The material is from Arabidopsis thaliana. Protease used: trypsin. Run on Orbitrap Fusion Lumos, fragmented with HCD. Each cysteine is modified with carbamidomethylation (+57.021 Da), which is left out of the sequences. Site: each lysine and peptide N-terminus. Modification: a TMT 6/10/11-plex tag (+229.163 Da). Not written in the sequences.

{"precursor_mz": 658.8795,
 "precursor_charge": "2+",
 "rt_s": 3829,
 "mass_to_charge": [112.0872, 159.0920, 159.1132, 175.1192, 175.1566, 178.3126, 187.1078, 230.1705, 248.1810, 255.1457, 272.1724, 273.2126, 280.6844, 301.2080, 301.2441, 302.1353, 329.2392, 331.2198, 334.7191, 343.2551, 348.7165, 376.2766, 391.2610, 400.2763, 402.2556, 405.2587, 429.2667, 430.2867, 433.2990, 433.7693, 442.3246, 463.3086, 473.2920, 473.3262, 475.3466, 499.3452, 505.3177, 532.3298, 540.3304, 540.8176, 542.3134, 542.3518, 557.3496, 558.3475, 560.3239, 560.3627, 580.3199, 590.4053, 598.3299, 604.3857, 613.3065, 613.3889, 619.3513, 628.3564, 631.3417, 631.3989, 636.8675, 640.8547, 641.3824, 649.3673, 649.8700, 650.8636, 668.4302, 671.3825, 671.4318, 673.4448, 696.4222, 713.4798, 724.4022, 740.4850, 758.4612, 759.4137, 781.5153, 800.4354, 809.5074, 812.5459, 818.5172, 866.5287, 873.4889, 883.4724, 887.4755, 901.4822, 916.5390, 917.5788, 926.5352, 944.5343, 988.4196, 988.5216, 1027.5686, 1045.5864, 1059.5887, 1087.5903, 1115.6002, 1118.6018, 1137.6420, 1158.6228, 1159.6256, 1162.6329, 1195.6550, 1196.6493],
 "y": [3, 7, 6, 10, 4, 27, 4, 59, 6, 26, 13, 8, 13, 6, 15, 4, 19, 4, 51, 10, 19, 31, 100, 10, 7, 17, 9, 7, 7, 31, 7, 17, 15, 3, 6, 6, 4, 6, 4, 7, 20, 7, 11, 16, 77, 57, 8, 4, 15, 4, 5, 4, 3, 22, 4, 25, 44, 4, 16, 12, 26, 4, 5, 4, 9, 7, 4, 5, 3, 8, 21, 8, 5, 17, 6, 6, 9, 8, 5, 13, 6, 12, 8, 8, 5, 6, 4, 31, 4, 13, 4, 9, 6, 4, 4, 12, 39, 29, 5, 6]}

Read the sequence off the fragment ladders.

The 2+ precursor at m/z 658.8795 corresponds to a neutral mass of 1315.744 Da.

y series, read from the C-terminus, beginning at water plus a proton (19.018):
y1 175.1192: +156.1014 = R
y2 272.1724: +97.0532 = P
y 759.4137: +487.2413 = a stretch of undetermined residues
y 887.4755: +128.0618 = Q
y 988.5216: +101.0461 = T
Remainder from the last y ion to MH+: 328.23 = V with the terminal +229.16

Start at 1.007 (a proton) and follow the b series from the N-terminus:
b1 329.2392: +328.2319 = V with the terminal +229.16
b2 430.2867: +101.0475 = T
b3 558.3475: +128.0608 = Q
b4 671.4318: +113.0843 = L/I
b5 758.4612: +87.0294 = S
b6 944.5343: +186.0731 = W
b7 1045.5864: +101.0521 = T
End of the b ladder to MH+ - H2O: 253.15 = a mass that would fit P + R

Assigned peptide VTQLSWTPR, theoretical mass 1315.745 Da. The steps do not tell L from I, so the letters chosen there are not shown by the ladders.

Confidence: firm
Identified fragments: 230.17 -> cleaved tag; 988.52 -> y8; 649.87 -> precursor-H2O++; 255.15 -> y2-NH3; 758.46 -> b5; 329.24 -> b1; 558.35 -> b3; 301.24 -> a1; 1045.59 -> b7; 272.17 -> y2; 175.12 -> y1; 671.43 -> b4; 759.41 -> y6; 159.09 -> imm(W); 430.29 -> b2; 944.53 -> b6; 887.48 -> y7; 926.54 -> b6-H2O; 540.33 -> b3-H2O; 112.09 -> imm(R-NH3)
Probably mixed in: AVVTLVEK (2+), giving 376.28 -> y1; 400.28 -> b2; 499.35 -> b3; 505.32 -> y2; 604.39 -> y3; 713.48 -> b5; 812.55 -> b6; 818.52 -> y5